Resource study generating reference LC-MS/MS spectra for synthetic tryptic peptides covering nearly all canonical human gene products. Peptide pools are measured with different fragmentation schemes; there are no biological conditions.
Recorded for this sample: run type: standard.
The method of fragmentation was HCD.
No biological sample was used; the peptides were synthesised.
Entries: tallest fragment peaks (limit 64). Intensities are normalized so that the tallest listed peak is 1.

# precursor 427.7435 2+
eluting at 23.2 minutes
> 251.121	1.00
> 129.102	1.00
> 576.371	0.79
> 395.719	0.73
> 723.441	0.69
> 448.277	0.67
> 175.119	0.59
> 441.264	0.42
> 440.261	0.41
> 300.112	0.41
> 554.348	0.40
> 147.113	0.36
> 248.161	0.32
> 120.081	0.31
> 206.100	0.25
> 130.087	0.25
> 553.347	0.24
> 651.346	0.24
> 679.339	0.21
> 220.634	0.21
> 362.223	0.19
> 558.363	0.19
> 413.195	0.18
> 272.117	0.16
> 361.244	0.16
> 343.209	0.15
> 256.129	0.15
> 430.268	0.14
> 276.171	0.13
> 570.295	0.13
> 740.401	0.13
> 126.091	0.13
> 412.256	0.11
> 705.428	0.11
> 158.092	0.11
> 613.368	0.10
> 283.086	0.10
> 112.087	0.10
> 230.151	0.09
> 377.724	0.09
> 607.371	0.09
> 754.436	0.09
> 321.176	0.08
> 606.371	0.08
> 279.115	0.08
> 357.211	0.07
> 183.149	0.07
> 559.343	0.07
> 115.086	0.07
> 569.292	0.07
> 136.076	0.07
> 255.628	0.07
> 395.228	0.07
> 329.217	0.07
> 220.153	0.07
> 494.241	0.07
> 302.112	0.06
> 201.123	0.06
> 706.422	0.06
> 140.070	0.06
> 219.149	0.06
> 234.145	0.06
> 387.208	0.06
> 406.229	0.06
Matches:
1. MFKSLTK (99%)
PTMs: none; Theoretical neutral mass: 853.4732 Da; Error: -0.8 ppm; Matched intensity: 49%; Bond coverage: 6 of 6
Assignments:
> 251.121	1.00 <a(2)+>
> 129.102	1.00 <y(1)-H2O+>
> 576.371	0.79 <y(5)+>
> 395.719	0.73 <none>
> 723.441	0.69 <y(6)+>
> 448.277	0.67 <y(4)+>
> 175.119	0.59 <none>
> 441.264	0.42 <none>
> 440.261	0.41 <none>
> 300.112	0.41 <none>
> 554.348	0.40 <none>
> 147.113	0.36 <y(1)+>
> 248.161	0.32 <y(2)+>
> 120.081	0.31 <imm. F>
> 206.100	0.25 <none>
> 130.087	0.25 <y(1)-NH3+>
> 553.347	0.24 <none>
> 651.346	0.24 <none>
> 679.339	0.21 <none>
> 220.634	0.21 <none>
> 362.223	0.19 <y(6)++>
> 558.363	0.19 <y(5)-H2O+>
> 413.195	0.18 <none>
> 272.117	0.16 <none>
> 361.244	0.16 <y(3)+>
> 343.209	0.15 <none>
> 256.129	0.15 <none>
> 430.268	0.14 <y(4)-H2O+>
> 276.171	0.13 <int. FK>
> 570.295	0.13 <none>
> 740.401	0.13 <none>
> 126.091	0.13 <none>
> 412.256	0.11 <none>
> 705.428	0.11 <y(6)-H2O+>
> 158.092	0.11 <none>
> 613.368	0.10 <none>
> 283.086	0.10 <none>
> 112.087	0.10 <none>
> 230.151	0.09 <y(2)-H2O+>
> 377.724	0.09 <none>
> 607.371	0.09 <none>
> 754.436	0.09 <none>
> 321.176	0.08 <none>
> 606.371	0.08 <none>
> 279.115	0.08 <b(2)+>
> 357.211	0.07 <none>
> 183.149	0.07 <none>
> 559.343	0.07 <y(5)-NH3+>
> 115.086	0.07 <none>
> 569.292	0.07 <none>
> 136.076	0.07 <none>
> 255.628	0.07 <none>
> 395.228	0.07 <none>
> 329.217	0.07 <int. KSL>
> 220.153	0.07 <none>
> 494.241	0.07 <b(4)+>
> 302.112	0.06 <none>
> 201.123	0.06 <int. SL>
> 706.422	0.06 <none>
> 140.070	0.06 <none>
> 219.149	0.06 <none>
> 234.145	0.06 <none>
> 387.208	0.06 <none>
> 406.229	0.06 <none>